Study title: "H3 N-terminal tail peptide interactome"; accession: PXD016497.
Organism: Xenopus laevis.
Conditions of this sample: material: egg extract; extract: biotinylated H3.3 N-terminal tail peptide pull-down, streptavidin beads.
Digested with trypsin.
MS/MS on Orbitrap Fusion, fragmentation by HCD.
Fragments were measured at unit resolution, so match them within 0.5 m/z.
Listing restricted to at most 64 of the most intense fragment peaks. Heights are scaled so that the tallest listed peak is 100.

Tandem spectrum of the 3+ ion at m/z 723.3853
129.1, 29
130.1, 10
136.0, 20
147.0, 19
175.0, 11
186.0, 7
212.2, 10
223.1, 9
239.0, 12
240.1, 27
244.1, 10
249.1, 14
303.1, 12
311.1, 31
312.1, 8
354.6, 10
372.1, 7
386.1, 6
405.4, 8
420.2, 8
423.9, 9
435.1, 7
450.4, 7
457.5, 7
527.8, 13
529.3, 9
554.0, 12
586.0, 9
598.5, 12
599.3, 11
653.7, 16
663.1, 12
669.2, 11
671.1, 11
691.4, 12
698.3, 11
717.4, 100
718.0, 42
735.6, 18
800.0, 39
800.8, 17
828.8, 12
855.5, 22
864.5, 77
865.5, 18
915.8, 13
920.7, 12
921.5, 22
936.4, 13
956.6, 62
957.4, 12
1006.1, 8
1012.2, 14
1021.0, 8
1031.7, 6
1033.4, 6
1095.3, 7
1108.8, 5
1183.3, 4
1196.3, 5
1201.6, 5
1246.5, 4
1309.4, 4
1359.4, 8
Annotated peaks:
mz,ion
303.1,y2 +QR
405.4,y10 3+
671.1,y11 2+ +Q
735.6,y12 2+ +E
800.0,y13 2+ +E
864.5,y14 2+ +E
1021.0,y17 2+ +QAL
956.6,b8 or y16 2+
717.4,p-H2O 3+
Possible peptides:
1) QQALEEEQARLQALKEQR 0.99
Elemental formula: C90H154N30O32
Monoisotopic mass: 2167.1345 Da
Backbone bonds with an ion: 7 of 17
Stretches of unproven order: Q2-L4, A9-E16, Q17-R18